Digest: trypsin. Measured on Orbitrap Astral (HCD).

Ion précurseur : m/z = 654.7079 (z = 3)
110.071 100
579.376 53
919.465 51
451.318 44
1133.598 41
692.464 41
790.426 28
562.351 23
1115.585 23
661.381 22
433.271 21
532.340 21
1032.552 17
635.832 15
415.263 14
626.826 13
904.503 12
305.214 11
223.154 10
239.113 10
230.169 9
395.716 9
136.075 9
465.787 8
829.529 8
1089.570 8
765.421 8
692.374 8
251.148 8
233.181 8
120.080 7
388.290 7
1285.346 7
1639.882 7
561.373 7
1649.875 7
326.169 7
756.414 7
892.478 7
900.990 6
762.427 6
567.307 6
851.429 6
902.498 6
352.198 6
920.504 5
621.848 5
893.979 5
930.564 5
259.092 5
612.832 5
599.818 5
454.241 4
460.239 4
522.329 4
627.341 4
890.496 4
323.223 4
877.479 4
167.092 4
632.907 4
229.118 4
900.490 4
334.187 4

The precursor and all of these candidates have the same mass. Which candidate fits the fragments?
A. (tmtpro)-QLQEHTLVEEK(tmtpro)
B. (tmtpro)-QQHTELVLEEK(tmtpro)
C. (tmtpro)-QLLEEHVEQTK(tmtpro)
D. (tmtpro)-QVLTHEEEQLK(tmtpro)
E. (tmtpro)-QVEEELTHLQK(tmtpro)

Option E, (tmtpro)-QVEEELTHLQK(tmtpro). b and y ions matched to peaks: 4 for A, 4 for B, 4 for C, 7 for D and 17 for E.

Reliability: 99%
Annotation:
ion	m/z
imm. H	110.07
internal HL-CO	223.15
internal VE	229.12
internal TH	239.11
internal HL	251.15
internal EE	259.09
whole tag	305.21
internal LTH-H2O	334.19
internal LTH	352.20
y4++	415.26
b1	433.27
y1	451.32
y5++	465.79
y6++	522.33
b2	532.34
y2-NH3	562.35
y2	579.38
b8-H2O++	626.83
b8++	635.83
b3	661.38
b9++	692.37
y3	692.46
a4	762.43
y10++	765.42
b4	790.43
b5	919.47
y5	930.56
b6	1032.55
b7-H2O	1115.59
b7	1133.60